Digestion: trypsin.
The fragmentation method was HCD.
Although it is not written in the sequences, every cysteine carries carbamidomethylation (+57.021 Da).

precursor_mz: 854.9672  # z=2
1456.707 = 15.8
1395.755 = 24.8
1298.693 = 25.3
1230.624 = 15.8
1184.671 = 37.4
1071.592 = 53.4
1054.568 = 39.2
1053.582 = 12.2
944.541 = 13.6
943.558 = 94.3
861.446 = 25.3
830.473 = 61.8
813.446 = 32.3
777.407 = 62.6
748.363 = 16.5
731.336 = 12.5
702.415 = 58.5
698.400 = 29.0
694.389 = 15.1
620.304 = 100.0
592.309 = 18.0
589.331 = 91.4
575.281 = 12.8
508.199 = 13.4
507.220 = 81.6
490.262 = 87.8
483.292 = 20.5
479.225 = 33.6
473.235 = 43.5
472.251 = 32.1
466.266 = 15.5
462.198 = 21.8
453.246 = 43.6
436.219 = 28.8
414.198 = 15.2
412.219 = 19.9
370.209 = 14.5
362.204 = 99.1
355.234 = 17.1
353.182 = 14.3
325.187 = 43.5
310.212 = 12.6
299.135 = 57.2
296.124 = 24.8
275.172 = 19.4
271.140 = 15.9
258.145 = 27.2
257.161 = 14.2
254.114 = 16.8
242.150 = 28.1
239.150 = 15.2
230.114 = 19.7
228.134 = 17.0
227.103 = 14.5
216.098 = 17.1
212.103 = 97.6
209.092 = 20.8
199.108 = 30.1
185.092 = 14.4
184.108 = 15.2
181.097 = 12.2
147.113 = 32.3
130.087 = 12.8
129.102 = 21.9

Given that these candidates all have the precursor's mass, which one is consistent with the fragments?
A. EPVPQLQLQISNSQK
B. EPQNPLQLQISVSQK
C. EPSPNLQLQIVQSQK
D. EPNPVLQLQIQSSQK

C - EPSPNLQLQIVQSQK.

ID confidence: near certain
Annotation: 129.102 [y1-H2O] | 130.087 [y1-NH3] | 147.113 [y1] | 184.108 [int PN-CO] | 185.092 [int PS] | 199.108 [a2] | 209.092 [b2-H2O] | 212.103 [int PN] | 216.098 [int QS] | 227.103 [b2] | 228.134 [int NL] | 242.150 [int LQ] | 257.161 [y2-H2O] | 258.145 [y2-NH3] | 275.172 [y2] | 296.124 [b3-H2O] | 299.135 [int SPN] | 325.187 [int PNL] | 355.234 [int LQL] | 362.204 [y3] | 370.209 [int QLQ] | 412.219 [int SPNL] | 453.246 [int PNLQ] | 472.251 [y4-H2O] | 473.235 [y4-NH3] | 483.292 [int LQLQ] | 490.262 [y4] | 507.220 [b5-H2O] | 508.199 [b5-NH3] | 589.331 [y5] | 620.304 [b6-H2O] | 694.389 [int PNLQLQ] | 698.400 [y12 2+] | 702.415 [y6] | 748.363 [b7-H2O] | 813.446 [y7-NH3] | 830.473 [y7] | 861.446 [b8-H2O] | 943.558 [y8]